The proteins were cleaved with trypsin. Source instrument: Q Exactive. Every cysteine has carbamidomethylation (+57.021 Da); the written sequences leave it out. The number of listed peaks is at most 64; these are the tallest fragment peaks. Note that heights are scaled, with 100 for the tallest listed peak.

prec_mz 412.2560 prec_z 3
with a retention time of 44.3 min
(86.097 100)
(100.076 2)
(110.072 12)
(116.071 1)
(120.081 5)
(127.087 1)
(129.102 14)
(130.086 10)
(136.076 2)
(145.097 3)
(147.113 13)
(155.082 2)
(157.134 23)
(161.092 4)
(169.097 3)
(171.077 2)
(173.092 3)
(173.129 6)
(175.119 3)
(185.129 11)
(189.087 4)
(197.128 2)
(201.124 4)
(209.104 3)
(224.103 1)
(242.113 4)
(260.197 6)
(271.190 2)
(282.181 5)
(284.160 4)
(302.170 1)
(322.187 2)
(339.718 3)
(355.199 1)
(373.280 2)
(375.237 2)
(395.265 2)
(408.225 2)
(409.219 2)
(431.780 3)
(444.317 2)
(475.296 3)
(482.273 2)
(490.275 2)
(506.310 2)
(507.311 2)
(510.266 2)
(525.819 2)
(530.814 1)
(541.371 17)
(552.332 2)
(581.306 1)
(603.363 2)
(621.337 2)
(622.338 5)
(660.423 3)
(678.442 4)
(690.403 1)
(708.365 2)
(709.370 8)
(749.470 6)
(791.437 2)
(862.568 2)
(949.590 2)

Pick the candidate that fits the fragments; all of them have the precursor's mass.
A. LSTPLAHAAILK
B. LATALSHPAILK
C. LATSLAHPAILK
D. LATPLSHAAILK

LATSLAHPAILK, labeled C. Matched b and y fragment ions: 7 for A, 13 for B, 15 for C and 9 for D.

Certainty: 99%
Assignments: 86.097 = Imm-L/I; 110.072 = Imm-H; 129.102 = y1-H2O; 130.086 = y1-NH3; 145.097 = int(AT-CO); 147.113 = y1; 155.082 = int(AT-H2O); 157.134 = a2; 161.092 = int(TS-CO); 169.097 = int(PA); 171.077 = int(TS-H2O); 173.092 = int(AT); 173.129 = int(SL-CO); 185.129 = b2; 189.087 = int(TS); 201.124 = int(SL); 209.104 = int(AH); 260.197 = y2; 271.190 = y5 2+; 282.181 = int(PAI); 284.160 = int(TSL-H2O); 302.170 = int(TSL); 322.187 = int(LAH); 339.718 = y6 2+; 355.199 = b4-H2O; 373.280 = y3; 375.237 = y7 2+; 395.265 = int(PAIL); 409.219 = int(SLAH); 431.780 = y8 2+; 444.317 = y4; 475.296 = y9 2+; 525.819 = y10 2+; 541.371 = y5; 552.332 = y11-H2O 2+; 749.470 = y7; 791.437 = b8; 949.590 = y9